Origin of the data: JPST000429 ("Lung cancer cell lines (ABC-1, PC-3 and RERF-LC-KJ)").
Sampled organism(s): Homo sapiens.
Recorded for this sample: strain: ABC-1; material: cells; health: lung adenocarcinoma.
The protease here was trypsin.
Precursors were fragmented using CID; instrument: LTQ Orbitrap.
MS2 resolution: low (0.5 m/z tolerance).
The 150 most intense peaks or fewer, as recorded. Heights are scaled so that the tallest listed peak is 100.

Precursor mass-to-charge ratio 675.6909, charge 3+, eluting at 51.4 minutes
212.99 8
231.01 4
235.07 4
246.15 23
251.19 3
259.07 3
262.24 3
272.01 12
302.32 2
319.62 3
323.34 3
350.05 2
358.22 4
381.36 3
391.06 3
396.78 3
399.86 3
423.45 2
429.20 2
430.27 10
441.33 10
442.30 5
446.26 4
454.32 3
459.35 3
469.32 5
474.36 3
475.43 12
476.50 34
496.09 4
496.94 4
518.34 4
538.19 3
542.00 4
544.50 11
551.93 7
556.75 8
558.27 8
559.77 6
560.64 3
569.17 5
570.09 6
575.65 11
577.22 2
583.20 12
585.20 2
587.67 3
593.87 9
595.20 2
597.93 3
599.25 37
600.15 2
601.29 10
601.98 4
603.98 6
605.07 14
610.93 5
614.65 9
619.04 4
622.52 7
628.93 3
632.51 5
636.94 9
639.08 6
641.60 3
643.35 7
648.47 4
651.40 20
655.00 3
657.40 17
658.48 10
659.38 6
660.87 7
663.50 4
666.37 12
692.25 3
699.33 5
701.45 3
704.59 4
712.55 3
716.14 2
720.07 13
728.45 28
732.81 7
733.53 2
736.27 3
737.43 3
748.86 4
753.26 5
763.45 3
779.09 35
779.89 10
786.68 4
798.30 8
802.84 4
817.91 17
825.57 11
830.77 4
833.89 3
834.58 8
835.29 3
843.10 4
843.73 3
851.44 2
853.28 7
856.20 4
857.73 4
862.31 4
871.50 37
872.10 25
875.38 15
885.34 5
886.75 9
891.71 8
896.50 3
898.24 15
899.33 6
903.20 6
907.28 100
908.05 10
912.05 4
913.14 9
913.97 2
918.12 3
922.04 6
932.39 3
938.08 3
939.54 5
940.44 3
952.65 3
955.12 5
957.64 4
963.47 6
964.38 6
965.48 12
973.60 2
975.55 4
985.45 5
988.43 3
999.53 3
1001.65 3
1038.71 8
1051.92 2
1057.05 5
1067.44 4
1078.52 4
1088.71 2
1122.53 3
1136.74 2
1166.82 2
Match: VLAGQTLDINMAGEPKPDR
Match probability: 0.50
Matched peaks: b2 (212.99) | a5 (441.33) | b5 (469.32) | y17-H2O+++ (599.25) | y11++ or b12++ (614.65) | b7-NH3 (666.37) | y13++ (728.45) | y14++ (779.09) | y16++ (871.50) | y17++ (907.28)